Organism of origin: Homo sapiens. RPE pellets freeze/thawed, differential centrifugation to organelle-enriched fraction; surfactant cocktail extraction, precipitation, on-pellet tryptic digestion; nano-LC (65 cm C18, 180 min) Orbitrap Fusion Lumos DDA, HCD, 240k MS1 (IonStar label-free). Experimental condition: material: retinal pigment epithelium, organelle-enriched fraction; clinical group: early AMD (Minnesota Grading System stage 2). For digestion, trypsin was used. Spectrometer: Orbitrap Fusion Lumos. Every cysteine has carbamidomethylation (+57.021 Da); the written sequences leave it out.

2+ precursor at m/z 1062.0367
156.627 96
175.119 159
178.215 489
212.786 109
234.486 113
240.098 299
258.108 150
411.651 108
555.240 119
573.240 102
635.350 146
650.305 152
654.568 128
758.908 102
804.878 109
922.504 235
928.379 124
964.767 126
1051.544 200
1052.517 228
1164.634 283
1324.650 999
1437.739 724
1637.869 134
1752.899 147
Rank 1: EQLDSLICLESSIFEALR (prob. 99%)
Modifications: only the fixed ones
Share of listed intensity explained: 66%
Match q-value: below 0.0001
Protein: Cytochrome P450 7B1 (CYP7B1, O75881)
Position in protein: 344-361
Taxon: Homo sapiens
Observed mass: 2122.059 Da
Stretches of unproven order: E1-Q2, S11-I13, F14-L17
Assignments:
156.627 96 ?
175.119 159 y1
178.215 489 ?
212.786 109 ?
234.486 113 ?
240.098 299 b2-H2O
258.108 150 b2
411.651 108 ?
555.240 119 b5-H2O
573.240 102 b5
635.350 146 y5
650.305 152 ?
654.568 128 ?
758.908 102 ?
804.878 109 ?
922.504 235 y8
928.379 124 ?
964.767 126 ?
1051.544 200 y9
1052.517 228 ?
1164.634 283 y10
1324.650 999 y11
1437.739 724 y12
1637.869 134 y14
1752.899 147 y15